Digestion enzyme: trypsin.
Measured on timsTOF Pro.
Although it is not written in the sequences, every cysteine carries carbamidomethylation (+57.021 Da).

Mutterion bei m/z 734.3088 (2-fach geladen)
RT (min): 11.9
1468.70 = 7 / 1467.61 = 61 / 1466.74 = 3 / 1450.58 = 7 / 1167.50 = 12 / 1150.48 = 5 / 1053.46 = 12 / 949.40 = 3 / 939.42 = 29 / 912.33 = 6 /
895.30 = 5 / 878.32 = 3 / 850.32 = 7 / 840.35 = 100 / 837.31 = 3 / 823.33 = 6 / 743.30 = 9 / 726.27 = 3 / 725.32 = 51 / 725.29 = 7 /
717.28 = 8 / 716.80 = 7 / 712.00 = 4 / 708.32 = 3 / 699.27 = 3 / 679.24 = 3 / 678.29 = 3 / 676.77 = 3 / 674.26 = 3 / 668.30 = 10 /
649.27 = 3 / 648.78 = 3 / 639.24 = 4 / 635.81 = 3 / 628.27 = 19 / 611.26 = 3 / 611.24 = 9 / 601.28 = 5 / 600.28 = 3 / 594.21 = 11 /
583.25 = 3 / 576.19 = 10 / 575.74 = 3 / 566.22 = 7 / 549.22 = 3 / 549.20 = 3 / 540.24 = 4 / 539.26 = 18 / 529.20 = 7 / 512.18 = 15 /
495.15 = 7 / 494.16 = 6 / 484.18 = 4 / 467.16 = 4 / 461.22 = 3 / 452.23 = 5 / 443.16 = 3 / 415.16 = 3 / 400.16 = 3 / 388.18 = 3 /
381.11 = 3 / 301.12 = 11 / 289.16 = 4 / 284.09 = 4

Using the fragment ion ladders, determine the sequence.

For the precursor at m/z 734.3088 in charge state 2+, the neutral mass is 1466.603 Da.

y series, reading in from the C-terminus, initial value water plus a proton (19.018):
y2 289.16: +270.14 = possibly N + R
y3 452.23: +163.07 = Y
y4 539.26: +87.03 = S
y5 668.30: +129.04 = E
y6 725.32: +57.02 = G
y7 840.35: +115.03 = D
y8 939.42: +99.07 = V
y9 1053.46: +114.04 = N
y10 1167.50: +114.04 = N
Last y ion to MH+: 300.11 = possibly H + Y, or N + W

b-ion series, N-terminus onward, starting at 1.007 (a proton):
b? 301.12: +300.11 = possibly H + Y, or N + W
b? 415.16: +114.04 = N
b? 529.20: +114.04 = N
b? 628.27: +99.07 = V
b? 743.30: +115.03 = D

The steps fix (300.11 Da)NNVDGESY(270.14 Da), where a mass stands for residues that they leave open.

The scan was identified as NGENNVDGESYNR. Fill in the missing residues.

300.11 = NGE (calculated 300.107)
270.14 = NR (calculated 270.144)
Whole peptide: calculated 1466.602 Da, measured 1466.603.

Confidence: 99%
Fragment annotation: b3-NH3 at 284.09; y2 at 289.16; b3 at 301.12; b4 at 415.16; y3 at 452.23; b5-NH3 at 512.18; b5 at 529.20; y4 at 539.26; y10-NH3++ at 575.74; b6-NH3 at 611.24; b6 at 628.27; y11++ at 648.78; y5 at 668.30; b7-H2O at 725.29; y6 at 725.32; b7-NH3 at 726.27; b7 at 743.30; y7-NH3 at 823.33; y7 at 840.35; b9-NH3 at 912.33; y8 at 939.42; y9 at 1053.46; y10-NH3 at 1150.48; y10 at 1167.50; p at 1467.61